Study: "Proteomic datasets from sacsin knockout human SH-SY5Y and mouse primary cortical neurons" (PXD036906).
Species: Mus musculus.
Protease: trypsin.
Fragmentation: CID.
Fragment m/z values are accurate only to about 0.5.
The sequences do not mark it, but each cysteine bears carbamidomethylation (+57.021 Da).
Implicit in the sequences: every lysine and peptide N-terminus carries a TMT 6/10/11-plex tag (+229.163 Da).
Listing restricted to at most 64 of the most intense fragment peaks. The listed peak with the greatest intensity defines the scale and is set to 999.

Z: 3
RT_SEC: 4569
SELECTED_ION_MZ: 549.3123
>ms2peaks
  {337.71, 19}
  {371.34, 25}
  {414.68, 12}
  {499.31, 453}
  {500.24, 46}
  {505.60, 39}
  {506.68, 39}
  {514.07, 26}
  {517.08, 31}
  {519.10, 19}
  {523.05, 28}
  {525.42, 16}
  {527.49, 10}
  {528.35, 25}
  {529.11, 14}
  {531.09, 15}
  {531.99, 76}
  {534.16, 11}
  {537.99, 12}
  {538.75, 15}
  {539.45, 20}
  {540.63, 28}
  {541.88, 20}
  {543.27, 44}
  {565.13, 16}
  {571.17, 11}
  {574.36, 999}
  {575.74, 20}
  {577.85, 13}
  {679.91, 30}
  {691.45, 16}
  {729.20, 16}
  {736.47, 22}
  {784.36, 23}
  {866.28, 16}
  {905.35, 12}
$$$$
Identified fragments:
b4^2	371.34
y4	499.31
y4 M+1	500.24
b7^2	517.08
y10^2 or b8^2	574.36
b10^2	679.91
b11^2	736.47
Match: RLLESGFDPNIR (0.99)
Modifications: only the fixed ones
Chemical formula: C70[13C]4H121N20[15N]O21
Theoretical neutral mass: 1644.9150 Da
Precursor mass error: +0.0 ppm
Share of listed intensity explained: 72%
Bond coverage: 5 of 11
Observed mass: 1644.915 Da
Order not fixed by the main ion series: R1-E4, S5-F7, P9-N10